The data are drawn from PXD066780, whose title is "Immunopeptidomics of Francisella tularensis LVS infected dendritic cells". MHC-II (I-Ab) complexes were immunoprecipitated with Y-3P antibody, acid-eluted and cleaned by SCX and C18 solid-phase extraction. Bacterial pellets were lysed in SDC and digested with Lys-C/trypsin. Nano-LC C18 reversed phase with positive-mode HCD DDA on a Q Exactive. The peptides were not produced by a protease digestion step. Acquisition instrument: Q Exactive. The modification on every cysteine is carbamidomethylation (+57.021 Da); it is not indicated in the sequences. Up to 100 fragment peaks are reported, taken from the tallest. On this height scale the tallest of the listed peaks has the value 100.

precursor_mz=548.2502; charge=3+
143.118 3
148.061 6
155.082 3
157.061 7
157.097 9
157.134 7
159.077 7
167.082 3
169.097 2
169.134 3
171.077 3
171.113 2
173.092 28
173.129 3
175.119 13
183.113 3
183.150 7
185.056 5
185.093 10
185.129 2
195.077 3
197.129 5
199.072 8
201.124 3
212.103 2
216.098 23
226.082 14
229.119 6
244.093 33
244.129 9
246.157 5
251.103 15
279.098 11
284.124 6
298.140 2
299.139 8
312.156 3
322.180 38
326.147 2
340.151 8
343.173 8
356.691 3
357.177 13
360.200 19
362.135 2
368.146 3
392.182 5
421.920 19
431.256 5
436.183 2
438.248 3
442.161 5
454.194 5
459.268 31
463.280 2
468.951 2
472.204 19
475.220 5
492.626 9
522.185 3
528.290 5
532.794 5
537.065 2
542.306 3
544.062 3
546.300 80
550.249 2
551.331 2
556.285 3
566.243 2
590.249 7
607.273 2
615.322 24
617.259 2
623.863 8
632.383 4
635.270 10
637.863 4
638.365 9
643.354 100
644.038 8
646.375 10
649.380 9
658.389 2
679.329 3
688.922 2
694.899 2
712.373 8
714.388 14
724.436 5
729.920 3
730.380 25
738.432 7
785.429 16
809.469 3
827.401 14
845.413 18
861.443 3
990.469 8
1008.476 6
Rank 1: NELDYYDSPSVNAR (confidence 99%)
Modifications: none
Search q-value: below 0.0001
Protein: Alpha-actinin-1 (Actn1, Q7TPR4)
Protein positions: 462-475
Organism: Mus musculus
Precursor neutral mass: 1641.729 Da
Stretches of unproven order: N1-E2
Marked peaks: 157.097 = internal-SP-CO, 167.082 = internal-SP-H2O, 175.119 = y1, 185.093 = internal-SP, 201.124 = internal-LD-CO, 216.098 = a2, 226.082 = b2-H2O, 229.119 = internal-LD, 244.093 = b2, 246.157 = y2, 251.103 = internal-DY-CO, 279.098 = internal-DY, 322.180 = y6++, 340.151 = b3-NH3, 343.173 = y3-NH3, 356.691 = y7-H2O++, 357.177 = b3, 360.200 = y3, 392.182 = internal-LDY, 442.161 = internal-DYY, 454.194 = b4-H2O, 459.268 = y4, 472.204 = b4, 528.290 = y5-H2O, 546.300 = y5, 607.273 = a5, 617.259 = b5-H2O, 635.270 = b5, 643.354 = y6, 712.373 = y7-H2O, 730.380 = y7, 827.401 = y8-H2O, 845.413 = y8, 990.469 = y9-H2O, 1008.476 = y9